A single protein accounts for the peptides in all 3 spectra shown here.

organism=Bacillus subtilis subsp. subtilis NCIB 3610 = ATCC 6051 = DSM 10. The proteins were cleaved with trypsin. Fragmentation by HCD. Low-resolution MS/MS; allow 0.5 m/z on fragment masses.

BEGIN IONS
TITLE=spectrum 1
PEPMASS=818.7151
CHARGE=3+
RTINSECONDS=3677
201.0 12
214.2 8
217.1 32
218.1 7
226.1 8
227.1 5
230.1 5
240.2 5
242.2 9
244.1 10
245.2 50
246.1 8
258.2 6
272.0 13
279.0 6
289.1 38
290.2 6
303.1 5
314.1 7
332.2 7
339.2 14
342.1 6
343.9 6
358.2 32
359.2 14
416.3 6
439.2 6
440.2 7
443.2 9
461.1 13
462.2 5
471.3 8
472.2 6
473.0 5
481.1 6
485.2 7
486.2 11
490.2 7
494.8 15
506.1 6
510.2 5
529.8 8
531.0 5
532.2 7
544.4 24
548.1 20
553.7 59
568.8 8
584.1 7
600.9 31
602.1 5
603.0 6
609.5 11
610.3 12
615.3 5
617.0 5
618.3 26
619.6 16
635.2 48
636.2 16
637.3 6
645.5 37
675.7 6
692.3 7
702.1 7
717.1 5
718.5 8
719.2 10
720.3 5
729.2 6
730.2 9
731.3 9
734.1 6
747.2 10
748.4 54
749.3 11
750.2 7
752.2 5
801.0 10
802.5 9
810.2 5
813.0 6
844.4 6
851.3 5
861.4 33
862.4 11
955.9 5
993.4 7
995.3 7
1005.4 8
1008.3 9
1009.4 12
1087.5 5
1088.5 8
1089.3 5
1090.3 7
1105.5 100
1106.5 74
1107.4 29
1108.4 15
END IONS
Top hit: QINFDEMDNEIPFLLSSGDNR (0.99)
Labelled peaks: y2 (289.1); y4 (461.1); y5 (548.1); y6 (635.2); y7 (748.4); y8 (861.4); y9 (1008.3); y10 (1105.5); y10++ (553.7); b2 (242.2); b5 (618.3); b6 (747.2); b8 (993.4); y2-NH3 (272.0); y4-H2O (443.2); y8-NH3 (844.4); y10-H2O++ (544.4); b3-NH3 (339.2); b4-H2O (485.2); b4-NH3 (486.2); b6-NH3 or y7-H2O (730.2); y13++ or y7-NH3 (731.3); y4 M+1 (462.2); y6 M+1 (636.2); y7 M+1 (749.3); y8 M+1 (862.4); y10 M+1 (1106.5)

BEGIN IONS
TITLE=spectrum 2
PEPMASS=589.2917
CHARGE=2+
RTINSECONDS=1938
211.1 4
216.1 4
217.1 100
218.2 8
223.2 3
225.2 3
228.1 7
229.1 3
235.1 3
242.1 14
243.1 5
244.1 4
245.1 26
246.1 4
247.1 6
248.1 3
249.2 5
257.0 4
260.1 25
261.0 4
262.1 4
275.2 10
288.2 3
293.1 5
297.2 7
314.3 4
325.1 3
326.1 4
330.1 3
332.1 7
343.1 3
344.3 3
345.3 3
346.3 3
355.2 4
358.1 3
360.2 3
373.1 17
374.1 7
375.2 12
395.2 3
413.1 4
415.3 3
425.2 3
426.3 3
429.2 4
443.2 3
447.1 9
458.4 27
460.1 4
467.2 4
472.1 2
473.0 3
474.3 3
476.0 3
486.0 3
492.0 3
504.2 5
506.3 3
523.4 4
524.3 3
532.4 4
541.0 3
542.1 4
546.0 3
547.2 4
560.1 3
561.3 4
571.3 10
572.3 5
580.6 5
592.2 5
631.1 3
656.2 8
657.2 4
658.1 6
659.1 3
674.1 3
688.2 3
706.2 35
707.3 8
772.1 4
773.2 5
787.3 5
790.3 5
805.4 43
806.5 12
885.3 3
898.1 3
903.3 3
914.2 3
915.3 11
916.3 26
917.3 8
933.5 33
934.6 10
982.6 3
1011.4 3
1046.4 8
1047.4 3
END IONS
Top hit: MLQVDSEDLK (0.99)
Labelled peaks: y2 (260.1); y3 (375.2); y4 (504.2); y6 (706.2); y7 (805.4); y8 (933.5); y9 (1046.4); b2 (245.1); b3 (373.1); b4 (472.1); y2-H2O (242.1); y3-NH3 (358.1); y6-H2O (688.2); y8-H2O (915.3); y8-NH3 (916.3); y8-H2O++ (458.4); b3-H2O (355.2); a2 (217.1); y6 M+1 (707.3); y7 M+1 (806.5); y8-NH3 M+1 (917.3); y8 M+1 (934.6); y9 M+1 (1047.4)

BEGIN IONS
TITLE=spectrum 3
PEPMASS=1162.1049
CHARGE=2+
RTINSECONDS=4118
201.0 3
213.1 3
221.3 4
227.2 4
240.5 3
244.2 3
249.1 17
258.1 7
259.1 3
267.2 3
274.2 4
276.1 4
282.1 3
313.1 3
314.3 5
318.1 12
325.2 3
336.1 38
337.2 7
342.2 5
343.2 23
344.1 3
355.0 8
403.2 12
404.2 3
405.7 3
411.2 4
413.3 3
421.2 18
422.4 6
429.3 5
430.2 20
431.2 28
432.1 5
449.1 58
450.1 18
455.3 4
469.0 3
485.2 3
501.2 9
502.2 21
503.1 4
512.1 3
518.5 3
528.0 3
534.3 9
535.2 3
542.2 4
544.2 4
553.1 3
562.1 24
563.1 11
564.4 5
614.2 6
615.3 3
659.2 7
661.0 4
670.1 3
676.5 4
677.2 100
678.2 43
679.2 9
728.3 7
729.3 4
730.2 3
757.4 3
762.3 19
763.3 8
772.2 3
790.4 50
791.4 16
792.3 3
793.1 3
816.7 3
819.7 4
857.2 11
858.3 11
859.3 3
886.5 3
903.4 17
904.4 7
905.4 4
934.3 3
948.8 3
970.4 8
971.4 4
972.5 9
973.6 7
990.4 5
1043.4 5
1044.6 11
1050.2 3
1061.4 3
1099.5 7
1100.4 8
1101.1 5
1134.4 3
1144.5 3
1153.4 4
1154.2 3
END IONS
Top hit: (pyro)-QHSLLDIISAYEIENLASPAR (0.99)
Labelled peaks: y3 (343.2); y4 (430.2); y5 (501.2); y7 (728.3); y10 (1099.5); b2 (249.1); b3 (336.1); b4 (449.1); b5 (562.1); b6 (677.2); b7 (790.4); b8 (903.4); b9 (990.4); b10 (1061.4); y3-H2O (325.2); b3-H2O (318.1); b4-H2O (431.2); b5-H2O (544.2); b6-H2O (659.2); b8-NH3 (886.5); b9-H2O (972.5); b10-NH3 (1044.6); a4 (421.2); a5 (534.3); a7 (762.3); b4 M+1 (450.1); b5 M+1 (563.1); b6 M+1 (678.2); b7 M+1 (791.4); b8 M+1 (904.4)

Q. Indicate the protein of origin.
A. Sporulation kinase E (kinE, O31661).

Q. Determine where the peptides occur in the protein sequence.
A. MLQVDSEDLK (63-72), QHSLLDIISAYEIENLASPAR (435-455), QINFDEMDNEIPFLLSSGDNR (456-476).

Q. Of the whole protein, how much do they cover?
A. The covered part amounts to 52 of 738 residues (7%).